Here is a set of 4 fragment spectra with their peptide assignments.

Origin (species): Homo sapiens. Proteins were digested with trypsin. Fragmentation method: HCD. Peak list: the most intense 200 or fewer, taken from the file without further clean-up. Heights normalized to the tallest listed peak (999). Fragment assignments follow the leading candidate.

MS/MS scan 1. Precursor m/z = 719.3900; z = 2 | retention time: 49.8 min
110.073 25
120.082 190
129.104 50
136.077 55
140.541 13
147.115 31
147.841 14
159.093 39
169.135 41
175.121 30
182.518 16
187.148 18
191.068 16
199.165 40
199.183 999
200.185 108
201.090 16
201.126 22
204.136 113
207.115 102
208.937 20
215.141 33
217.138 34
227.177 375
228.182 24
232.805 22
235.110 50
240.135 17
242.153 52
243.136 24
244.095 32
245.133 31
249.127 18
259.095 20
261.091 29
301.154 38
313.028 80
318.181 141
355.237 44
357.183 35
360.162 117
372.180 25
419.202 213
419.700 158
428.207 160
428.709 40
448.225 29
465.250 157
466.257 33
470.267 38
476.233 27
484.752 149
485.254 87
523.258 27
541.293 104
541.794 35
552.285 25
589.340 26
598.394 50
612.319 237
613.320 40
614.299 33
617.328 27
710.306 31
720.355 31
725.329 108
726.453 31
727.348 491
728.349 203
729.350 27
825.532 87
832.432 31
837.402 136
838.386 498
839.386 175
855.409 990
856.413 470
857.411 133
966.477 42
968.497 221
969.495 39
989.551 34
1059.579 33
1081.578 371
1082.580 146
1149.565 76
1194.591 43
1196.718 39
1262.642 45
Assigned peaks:
y1 +K	147.12
y2 +G	204.14
y3 +N	318.18
y4 +F	465.25
y5 +F	612.32
y6 +D	727.35
y7 +Q	855.41
y7^2	428.21
y8 +L	968.50
y8^2	484.75
y9 +L	1081.58
y9^2	541.29
y1-H2O	129.10
y3-NH3	301.15
y4-NH3	448.23
y7-H2O	837.40
y7-NH3	838.39
y7-H2O^2	419.20
y8-NH3^2	476.23
a2	201.13
internal LL-CO	199.18
internal LL	227.18
internal LQ	242.15
internal QD	244.10
internal LLQ	355.24
internal LQD	357.18
internal LLQD	470.27
imm. F	120.08
internal LL-CO 13C	200.19
internal LL 13C	228.18
y7-H2O^2 13C	419.70
y7^2 13C	428.71
y4 13C	466.26
y8^2 13C	485.25
y9^2 13C	541.79
y5 13C	613.32
y6 13C	728.35
y6 13C2	729.35
y7-NH3 13C	839.39
y7 13C	856.41
y7 13C2	857.41
y8 13C	969.50
y9 13C	1082.58
Suggested sequence: VQ[Deamidated]KLLQDFFNGK
Match probability: 0.95
Organism: Homo sapiens; Neutral mass: 1436.765 Da

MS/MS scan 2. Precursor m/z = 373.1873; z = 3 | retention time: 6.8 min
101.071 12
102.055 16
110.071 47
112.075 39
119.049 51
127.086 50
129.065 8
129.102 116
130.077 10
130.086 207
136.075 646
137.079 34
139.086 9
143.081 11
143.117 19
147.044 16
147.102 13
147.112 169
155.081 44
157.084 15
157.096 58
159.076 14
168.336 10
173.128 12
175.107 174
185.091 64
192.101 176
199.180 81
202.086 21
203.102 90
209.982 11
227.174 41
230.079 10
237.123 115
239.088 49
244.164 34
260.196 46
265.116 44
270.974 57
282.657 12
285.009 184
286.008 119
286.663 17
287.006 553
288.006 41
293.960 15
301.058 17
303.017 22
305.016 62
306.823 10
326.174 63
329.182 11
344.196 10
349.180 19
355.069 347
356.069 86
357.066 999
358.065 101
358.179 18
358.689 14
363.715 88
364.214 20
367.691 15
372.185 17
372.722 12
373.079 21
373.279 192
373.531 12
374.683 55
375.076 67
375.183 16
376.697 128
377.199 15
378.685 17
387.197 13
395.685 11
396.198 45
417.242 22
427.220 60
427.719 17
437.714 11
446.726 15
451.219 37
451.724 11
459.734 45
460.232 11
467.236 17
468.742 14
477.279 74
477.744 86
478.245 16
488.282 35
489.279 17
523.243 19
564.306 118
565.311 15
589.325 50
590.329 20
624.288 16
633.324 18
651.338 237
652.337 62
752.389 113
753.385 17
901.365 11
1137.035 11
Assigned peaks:
y1 +K	147.11
y4 +SSR	477.28
y5 +S	564.31
y5^2	282.66
y6 +S	651.34
y6^2	326.17
y7 +T	752.39
y7^2	376.70
y8^2 +T	427.22
y9^2 +T	477.74
b2 +YT	265.12
y1-H2O	129.10
y1-NH3	130.09
y6-H2O	633.32
y7-H2O^2	367.69
y9-H2O^2	468.74
a2	237.12
imm. Y	136.08
imm. Y 13C	137.08
y7^2 13C	377.20
y8^2 13C	427.72
y9^2 13C	478.25
y5 13C	565.31
y6 13C	652.34
Suggested sequence: YTTTSSSSRK
Match probability: 0.99
Neutral mass: 1116.540 Da

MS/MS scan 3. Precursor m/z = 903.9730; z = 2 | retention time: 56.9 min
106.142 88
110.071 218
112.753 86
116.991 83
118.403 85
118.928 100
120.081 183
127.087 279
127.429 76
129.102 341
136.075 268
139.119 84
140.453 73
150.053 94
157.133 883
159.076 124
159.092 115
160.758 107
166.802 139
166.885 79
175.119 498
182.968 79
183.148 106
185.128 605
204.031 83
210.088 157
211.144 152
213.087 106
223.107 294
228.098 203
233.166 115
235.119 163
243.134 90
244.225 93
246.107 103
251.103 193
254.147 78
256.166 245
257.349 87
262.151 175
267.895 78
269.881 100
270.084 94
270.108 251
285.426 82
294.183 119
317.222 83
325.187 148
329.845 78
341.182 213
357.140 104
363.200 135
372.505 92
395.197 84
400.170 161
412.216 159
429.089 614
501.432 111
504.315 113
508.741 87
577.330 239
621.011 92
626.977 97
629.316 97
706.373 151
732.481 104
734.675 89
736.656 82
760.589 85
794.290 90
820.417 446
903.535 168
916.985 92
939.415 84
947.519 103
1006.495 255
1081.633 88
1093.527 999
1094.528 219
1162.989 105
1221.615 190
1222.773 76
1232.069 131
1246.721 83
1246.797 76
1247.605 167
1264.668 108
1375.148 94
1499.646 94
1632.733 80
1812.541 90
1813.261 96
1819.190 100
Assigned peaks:
y1 +R	175.12
y2 +S	262.15
y3 +T	363.20
y5 +TL	577.33
y6 +E	706.37
y7 +N	820.42
y8 +W	1006.50
y9 +S	1093.53
b2 +AI	185.13
b3 +A	256.17
y10-NH3	1247.61
b4-H2O	325.19
b5-H2O	412.22
a2	157.13
internal ASS-H2O	228.10
internal ASS	246.11
imm. W	159.09
y9 13C	1094.53
Suggested sequence: AIASSLK[Carbamyl]SWNETLTSR
Match probability: 0.98
Organism: Homo sapiens; Neutral mass: 1805.931 Da

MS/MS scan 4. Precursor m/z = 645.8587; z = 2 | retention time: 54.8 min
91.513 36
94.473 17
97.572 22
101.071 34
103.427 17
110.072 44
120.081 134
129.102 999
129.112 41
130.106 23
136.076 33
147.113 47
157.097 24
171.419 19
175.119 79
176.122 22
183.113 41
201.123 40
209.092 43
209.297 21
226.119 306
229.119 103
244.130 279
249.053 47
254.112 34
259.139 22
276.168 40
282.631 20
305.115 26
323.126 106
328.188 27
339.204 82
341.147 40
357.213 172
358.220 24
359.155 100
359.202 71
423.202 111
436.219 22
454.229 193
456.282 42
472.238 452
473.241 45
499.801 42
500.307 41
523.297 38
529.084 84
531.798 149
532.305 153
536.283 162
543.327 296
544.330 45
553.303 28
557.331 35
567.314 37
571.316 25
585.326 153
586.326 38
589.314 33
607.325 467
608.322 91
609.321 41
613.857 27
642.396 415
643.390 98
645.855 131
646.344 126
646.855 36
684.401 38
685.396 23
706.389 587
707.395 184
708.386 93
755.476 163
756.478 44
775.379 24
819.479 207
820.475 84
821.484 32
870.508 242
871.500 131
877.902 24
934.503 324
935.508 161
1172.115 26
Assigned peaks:
y1 +R	175.12
y2 +T	276.17
y3 +M[Oxidation]	423.20
y4 +L	536.28
y5 +A	607.33
y6 +V	706.39
y7 +I	819.48
y8 +D	934.50
y9^2 +K	531.80
y10^2 +D	589.31
b2 +LD	229.12
b3 +K	357.21
b4 +D	472.24
b5 +I	585.33
b6 +V	684.40
y2-NH3	259.14
y3-CH4SO	359.20
y5-CH4SO	543.33
y6-CH4SO	642.40
y7-CH4SO	755.48
y8-CH4SO	870.51
y9-CH4SO^2	499.80
y9-NH3^2	523.30
b3-H2O	339.20
b4-H2O	454.23
b5-H2O	567.31
a2	201.12
a5	557.33
prec-CH4SO^2	613.86
prec^2	645.86
internal DK	244.13
internal DIV	328.19
internal DKD	359.16
internal KDIV	456.28
imm. R	129.11
y1 13C	176.12
b3 13C	358.22
b4 13C	473.24
y9-CH4SO^2 13C	500.31
y9^2 13C	532.31
y5-CH4SO 13C	544.33
b5 13C	586.33
y5 13C	608.32
y5 13C2	609.32
y6 13C	707.40
y7-CH4SO 13C	756.48
y8 13C	935.51
Suggested sequence: LDKDIVALM[Oxidation]TR
Match probability: 0.99
Organism: Homo sapiens; Neutral mass: 1289.703 Da